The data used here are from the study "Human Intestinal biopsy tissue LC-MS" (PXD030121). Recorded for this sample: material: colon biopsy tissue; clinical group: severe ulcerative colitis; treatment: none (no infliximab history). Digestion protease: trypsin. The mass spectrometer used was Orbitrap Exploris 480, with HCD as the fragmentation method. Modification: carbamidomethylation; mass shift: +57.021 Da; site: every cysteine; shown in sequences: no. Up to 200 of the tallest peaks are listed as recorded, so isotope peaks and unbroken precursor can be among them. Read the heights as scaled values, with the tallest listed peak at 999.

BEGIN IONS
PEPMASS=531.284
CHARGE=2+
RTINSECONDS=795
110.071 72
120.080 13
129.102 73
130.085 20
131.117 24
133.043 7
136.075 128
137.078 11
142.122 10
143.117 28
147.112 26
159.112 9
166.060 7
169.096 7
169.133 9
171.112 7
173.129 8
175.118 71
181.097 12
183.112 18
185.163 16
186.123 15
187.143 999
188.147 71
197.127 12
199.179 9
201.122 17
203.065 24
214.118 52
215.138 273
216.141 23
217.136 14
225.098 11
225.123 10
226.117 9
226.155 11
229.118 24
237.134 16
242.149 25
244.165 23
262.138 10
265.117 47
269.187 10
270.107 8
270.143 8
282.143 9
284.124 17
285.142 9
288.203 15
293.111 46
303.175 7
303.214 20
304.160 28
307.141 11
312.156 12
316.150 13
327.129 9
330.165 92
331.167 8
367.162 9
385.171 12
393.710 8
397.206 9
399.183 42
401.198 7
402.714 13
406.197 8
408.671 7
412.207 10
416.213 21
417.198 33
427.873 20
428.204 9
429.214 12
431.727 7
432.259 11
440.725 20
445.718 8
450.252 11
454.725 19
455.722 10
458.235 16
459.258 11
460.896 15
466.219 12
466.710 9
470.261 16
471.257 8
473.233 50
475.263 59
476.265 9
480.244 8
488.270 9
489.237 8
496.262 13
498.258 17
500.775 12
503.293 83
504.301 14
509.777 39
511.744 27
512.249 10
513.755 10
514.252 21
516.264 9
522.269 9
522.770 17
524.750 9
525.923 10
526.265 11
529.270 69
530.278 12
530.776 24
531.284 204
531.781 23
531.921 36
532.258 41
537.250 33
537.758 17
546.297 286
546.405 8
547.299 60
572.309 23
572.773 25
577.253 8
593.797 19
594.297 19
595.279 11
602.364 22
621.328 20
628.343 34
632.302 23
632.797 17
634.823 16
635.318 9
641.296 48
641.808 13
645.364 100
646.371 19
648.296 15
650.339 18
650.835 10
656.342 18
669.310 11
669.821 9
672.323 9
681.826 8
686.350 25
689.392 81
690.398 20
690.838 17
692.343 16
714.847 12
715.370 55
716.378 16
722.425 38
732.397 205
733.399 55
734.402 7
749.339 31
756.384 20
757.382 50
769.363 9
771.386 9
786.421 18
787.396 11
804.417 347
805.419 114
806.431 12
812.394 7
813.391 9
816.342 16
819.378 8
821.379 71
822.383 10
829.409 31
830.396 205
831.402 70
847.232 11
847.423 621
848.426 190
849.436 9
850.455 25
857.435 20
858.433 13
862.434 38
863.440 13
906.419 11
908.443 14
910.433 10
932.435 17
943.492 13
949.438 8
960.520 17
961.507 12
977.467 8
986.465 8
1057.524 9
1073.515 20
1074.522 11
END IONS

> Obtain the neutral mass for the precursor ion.
1060.553 Da, where the mass equals 2 times (m/z − 1.00728).

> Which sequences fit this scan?
TLDSVAK(carb)ER
How sure: 90%
Not ruled out: n/a

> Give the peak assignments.
int. VA-CO (143.117), int. VA (171.112), y1 (175.118), a2 (187.143), a2 iso1 (188.147), b2-H2O (197.127), int. LD-CO (201.122), int. DS (203.065), b2 (215.138), b2 iso1 (216.141), int. LD (229.118), y2 (304.160), b3-H2O (312.156), int. LDS (316.150), b3 (330.165), b3 iso1 (331.167), b4-H2O (399.183), b4 (417.198), y3-NH3 (458.235), int. VAK(carb)E (471.257), y3 (475.263), y3 iso1 (476.265), a5 (488.270), b5-H2O (498.258), b5 (516.264), parent-NH3^2 (522.770), y4-NH3 (529.270), y4-NH3 iso1 (530.278), parent^2 (531.284), parent^2 iso1 (531.781), y4 (546.297), y4 iso1 (547.299), y5-NH3 (628.343), y5 (645.364), y5 iso1 (646.371), y6-NH3 (715.370), y6-NH3 iso1 (716.378), y6 (732.397), y6 iso1 (733.399), y6 iso2 (734.402), y7-H2O (829.409), y7-NH3 (830.396), y7-NH3 iso1 (831.402), y7 (847.423), y7 iso1 (848.426), y7 iso2 (849.436)

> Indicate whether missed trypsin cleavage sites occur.
No, none.

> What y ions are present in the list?
y1, y2, y3, y4, y5, y6 and y7.